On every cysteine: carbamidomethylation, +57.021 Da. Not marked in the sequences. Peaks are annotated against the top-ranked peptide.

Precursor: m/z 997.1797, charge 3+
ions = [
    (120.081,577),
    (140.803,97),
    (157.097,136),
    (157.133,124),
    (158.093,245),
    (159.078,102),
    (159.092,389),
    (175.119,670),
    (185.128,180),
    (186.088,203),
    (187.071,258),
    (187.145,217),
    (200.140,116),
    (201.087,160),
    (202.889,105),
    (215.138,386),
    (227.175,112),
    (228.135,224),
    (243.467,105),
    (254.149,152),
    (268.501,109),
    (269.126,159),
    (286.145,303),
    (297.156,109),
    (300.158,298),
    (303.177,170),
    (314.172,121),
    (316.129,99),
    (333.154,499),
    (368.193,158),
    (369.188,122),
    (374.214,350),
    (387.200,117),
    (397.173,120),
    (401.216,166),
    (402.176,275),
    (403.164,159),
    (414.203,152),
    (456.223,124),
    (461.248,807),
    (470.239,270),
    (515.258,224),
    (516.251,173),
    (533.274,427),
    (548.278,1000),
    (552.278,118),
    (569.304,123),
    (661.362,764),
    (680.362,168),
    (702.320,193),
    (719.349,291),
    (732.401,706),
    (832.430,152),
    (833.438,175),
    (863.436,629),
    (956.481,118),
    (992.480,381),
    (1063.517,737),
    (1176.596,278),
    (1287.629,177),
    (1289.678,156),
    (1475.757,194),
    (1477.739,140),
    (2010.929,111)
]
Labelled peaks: y5 (548.278); y4 (461.248); y6 (661.362); y10 (1063.517); y7 (732.401); y1 (175.119); y8 (863.436); immonium F (120.081); b3 (333.154); b5 (533.274); immonium W (159.092); y9 (992.480); y3 (374.214); b6 (719.349); y11 (1176.596); b4-H2O (402.176); internal-GE (187.071); a2 (158.093); internal-LN (228.135); b5-H2O (515.258); b2 (186.088); y14 (1475.757); b6-NH3 (702.320); internal-LA (185.128); b11 (1287.629); b5-NH3 (516.251); y2 (303.177); internal-AE (201.087); b4-NH3 (403.164); y12 (1289.678); b7 (832.430); internal-VG (157.097); internal-LA-CO (157.133); internal-LAE (314.172); internal-SLW (387.200); internal-LN-CO (200.140); internal-LL (227.175); b3-NH3 (316.129)
Peptide call: NAFSLWLNQNVQVGELLAEMAISSAQR (very strong)
Formula: C131H209N37O41S | Precursor mass error: +1.5 ppm | Intensity explained: 75% | Bond coverage: 19 of 26 | Neutral mass: 2988.517 Da | Order taken from the database: N1-A2, S4-L5, N8-V11, Q12-V13, G14-E15

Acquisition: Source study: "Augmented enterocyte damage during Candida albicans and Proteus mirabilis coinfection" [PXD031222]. Species in the dataset: Candida albicans and Proteus mirabilis HI4320. The sample: strain: HI4320; medium: KBM cell culture medium; treatment: none (unconditioned medium); time: 5 h. Digestion enzyme: trypsin. Tandem mass spectra were obtained on Q Exactive HF.